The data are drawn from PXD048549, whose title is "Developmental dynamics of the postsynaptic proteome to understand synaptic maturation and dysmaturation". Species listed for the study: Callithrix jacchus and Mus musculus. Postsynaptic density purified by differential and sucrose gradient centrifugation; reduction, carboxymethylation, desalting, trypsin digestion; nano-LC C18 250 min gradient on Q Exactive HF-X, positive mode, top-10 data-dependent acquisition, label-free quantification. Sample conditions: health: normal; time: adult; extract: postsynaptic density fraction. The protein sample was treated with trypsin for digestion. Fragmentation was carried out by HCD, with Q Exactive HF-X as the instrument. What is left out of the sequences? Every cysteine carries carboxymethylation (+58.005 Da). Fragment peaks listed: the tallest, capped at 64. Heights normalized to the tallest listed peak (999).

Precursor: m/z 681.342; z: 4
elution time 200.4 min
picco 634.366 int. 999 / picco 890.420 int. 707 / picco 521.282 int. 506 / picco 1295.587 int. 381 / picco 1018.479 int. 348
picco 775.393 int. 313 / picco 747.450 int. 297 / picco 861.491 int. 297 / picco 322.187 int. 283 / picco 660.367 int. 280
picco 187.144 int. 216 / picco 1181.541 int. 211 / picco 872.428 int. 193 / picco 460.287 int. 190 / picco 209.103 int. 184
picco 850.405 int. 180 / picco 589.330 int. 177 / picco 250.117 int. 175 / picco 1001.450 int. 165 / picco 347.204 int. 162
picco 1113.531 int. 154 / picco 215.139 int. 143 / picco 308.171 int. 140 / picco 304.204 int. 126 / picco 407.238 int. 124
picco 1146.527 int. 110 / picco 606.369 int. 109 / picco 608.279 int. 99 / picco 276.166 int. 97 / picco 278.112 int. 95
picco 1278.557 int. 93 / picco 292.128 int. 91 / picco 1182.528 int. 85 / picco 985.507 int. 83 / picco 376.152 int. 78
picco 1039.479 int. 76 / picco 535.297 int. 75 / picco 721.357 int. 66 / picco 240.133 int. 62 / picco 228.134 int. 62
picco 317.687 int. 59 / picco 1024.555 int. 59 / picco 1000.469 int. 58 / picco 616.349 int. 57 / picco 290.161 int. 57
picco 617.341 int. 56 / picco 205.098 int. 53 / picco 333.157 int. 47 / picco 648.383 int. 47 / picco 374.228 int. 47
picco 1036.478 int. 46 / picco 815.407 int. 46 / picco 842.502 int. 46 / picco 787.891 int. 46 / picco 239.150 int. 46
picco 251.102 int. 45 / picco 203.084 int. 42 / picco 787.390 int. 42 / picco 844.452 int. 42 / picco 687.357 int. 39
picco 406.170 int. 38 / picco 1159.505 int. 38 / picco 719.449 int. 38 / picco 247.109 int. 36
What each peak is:
m/z 308.171: y5^2
m/z 1113.531: y10
m/z 787.390: y14^2
m/z 209.103: b2
m/z 608.279: b6
m/z 721.357: b7
m/z 850.405: b8
m/z 1036.478: b9
m/z 1018.479: b9-18
m/z 787.891: y14^2 iso1
Candidates, best first: {"AHQAAEIEWLGFQKPSQADMLHSK": "high"}
Mods: none | Backbone bonds with an ion: 8 of 23 | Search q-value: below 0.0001 | Source protein: Ermin (ERMN, A0A8I3WEY0) | Neutral mass: 2721.339 Da
Likely co-fragmented peptide: HAVVNLINYQDDAELATR/3 at m/z 681.35, with y2 276.166, y3 347.204, b4 407.238, y4 460.287, b5 521.282, y5 589.330, b6 634.366, y6 660.367, b7 747.450, y7 775.393, b8 861.491, y8 890.420, b9 1024.555, y10 1181.541, y11 1295.587